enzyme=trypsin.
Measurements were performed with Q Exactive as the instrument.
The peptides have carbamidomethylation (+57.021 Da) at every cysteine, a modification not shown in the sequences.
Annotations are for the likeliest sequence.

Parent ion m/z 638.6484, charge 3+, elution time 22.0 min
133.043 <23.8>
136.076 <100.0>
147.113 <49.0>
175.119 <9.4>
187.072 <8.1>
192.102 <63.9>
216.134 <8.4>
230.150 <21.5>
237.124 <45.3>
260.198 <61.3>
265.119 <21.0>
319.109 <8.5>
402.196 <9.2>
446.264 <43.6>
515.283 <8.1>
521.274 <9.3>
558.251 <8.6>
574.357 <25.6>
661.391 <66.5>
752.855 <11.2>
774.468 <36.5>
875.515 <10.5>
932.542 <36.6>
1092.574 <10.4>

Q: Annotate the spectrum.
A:
y1+: 147.113
y2+: 260.198
y4+: 446.264
y5+: 574.357
y6+: 661.391
y7+: 774.468
y8+: 875.515
y9+: 932.542
y10+: 1092.574
b2+: 265.119
b4+: 521.274
y14-NH3++: 752.855
a2+: 237.124
internal-GE: 187.072
internal-SK: 216.134
internal-TK: 230.150
internal-CGT: 319.109
Imm-C(cam): 133.043
Imm-Y: 136.076

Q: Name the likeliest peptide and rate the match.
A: YTKQDGECGTLSKGELK
Estimated confidence: 0.99
Competing matches: nothing close

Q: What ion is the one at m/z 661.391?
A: m/z 661.391 is assigned as y6+, that is, the last 6 residues (SKGELK), charge 1+.

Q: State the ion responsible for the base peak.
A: At m/z 136.076: Imm-Y, corresponding to the immonium ion of tyrosine.

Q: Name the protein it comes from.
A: Filaggrin-2 (FLG2, Q5D862, Homo sapiens), residues 18 to 34.